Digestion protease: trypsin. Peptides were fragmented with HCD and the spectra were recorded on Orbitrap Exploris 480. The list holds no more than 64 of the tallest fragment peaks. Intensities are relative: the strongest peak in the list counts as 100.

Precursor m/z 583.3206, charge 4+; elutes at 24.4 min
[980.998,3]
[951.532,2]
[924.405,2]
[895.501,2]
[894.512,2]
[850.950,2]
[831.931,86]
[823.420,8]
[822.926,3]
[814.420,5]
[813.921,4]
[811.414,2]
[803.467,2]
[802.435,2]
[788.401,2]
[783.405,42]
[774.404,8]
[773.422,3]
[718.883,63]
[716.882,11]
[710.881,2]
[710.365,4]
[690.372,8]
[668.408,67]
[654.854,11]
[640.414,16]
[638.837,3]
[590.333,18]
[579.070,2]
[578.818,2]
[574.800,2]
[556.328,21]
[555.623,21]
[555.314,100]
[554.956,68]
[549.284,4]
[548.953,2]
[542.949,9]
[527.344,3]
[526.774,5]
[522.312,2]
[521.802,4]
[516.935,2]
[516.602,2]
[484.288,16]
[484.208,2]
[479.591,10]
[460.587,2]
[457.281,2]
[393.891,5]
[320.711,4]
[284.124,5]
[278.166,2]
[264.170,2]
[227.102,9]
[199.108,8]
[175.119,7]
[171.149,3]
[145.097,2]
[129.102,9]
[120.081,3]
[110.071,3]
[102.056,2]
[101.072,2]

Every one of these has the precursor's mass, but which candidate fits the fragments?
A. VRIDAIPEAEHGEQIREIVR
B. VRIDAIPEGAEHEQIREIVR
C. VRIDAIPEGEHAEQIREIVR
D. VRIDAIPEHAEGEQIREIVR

Best fit: B

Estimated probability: 0.99
Explained peaks: 101.07 [imm(Q)] | 102.06 [imm(E)] | 110.07 [imm(H)] | 120.08 [b2-NH3 2+] | 175.12 [y1] | 199.11 [internal PE-CO] | 227.10 [internal PE] | 278.17 [b5 2+] | 284.12 [internal PEG] | 393.89 [y9 3+] | 457.28 [y7 2+] | 460.59 [y11 3+] | 479.59 [y12 3+] | 484.29 [b4] | 521.80 [y8 2+] | 554.96 [y14 3+] | 578.82 [precursor-H2O 4+] | 579.07 [precursor-H2O 4+ isotope] | 590.33 [y9 2+] | 640.41 [a6] | 654.85 [y10 2+] | 668.41 [b6] | 690.37 [y11 2+] | 710.37 [y12-NH3 2+] | 718.88 [y12 2+] | 774.40 [y13-H2O 2+] | 783.41 [y13 2+] | 822.93 [y14-H2O 2+] | 823.42 [y14-NH3 2+] | 831.93 [y14 2+] | 894.51 [b8] | 951.53 [b9]